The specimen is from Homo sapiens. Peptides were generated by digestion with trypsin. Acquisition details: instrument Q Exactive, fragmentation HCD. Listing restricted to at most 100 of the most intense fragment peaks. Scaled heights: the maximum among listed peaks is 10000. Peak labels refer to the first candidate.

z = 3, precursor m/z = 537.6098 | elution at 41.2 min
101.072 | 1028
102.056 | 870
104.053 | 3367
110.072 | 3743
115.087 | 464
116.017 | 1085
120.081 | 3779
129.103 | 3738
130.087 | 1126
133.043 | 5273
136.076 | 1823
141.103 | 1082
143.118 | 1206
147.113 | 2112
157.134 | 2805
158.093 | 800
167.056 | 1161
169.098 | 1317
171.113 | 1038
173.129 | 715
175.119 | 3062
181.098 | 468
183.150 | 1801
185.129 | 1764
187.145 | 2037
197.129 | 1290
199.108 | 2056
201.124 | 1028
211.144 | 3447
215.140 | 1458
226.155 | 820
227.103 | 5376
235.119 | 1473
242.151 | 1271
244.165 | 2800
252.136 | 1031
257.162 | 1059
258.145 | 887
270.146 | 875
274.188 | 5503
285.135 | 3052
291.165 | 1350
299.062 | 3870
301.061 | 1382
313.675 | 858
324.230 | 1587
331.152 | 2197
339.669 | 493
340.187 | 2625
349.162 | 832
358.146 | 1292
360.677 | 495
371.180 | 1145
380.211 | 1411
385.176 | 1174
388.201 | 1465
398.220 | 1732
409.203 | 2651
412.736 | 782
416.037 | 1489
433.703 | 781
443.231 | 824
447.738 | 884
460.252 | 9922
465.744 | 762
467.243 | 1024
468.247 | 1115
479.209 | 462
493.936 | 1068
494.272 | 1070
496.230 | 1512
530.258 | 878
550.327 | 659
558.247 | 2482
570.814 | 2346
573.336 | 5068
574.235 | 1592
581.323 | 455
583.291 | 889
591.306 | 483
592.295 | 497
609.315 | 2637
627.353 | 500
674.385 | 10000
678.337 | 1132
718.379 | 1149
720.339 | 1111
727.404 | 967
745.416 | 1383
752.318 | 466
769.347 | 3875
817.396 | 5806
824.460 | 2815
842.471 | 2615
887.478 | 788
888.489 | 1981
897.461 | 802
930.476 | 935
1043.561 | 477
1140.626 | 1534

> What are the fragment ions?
{"y6": 674.385, "y4": 460.252, "y2": 274.188, "Imm-C(cam)": 133.043, "y5": 573.336, "b6": 769.347, "Imm-F": 120.081, "Imm-H": 110.072, "y1": 175.119, "y8-H2O": 824.460, "b5": 609.315, "y8": 842.471, "int(HFIC(cam))": 558.247, "b3-H2O": 331.152, "int(HFI)": 398.220, "b4": 496.230, "y7": 745.416, "b6++": 385.176, "y2-NH3": 257.162, "int(PAT-H2O)": 252.136, "y12+++": 467.243, "y7-H2O": 727.404, "int(PAT)": 270.146, "Imm-E": 102.056, "b3": 349.162, "y1-NH3": 158.093, "y8-H2O++": 412.736, "b7++": 433.703, "b5-H2O": 591.306, "b6-NH3": 752.318, "b4-NH3": 479.209, "a5": 581.323}

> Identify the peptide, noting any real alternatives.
{"NPHFIC(cam)PATIGEVR": "near certain"}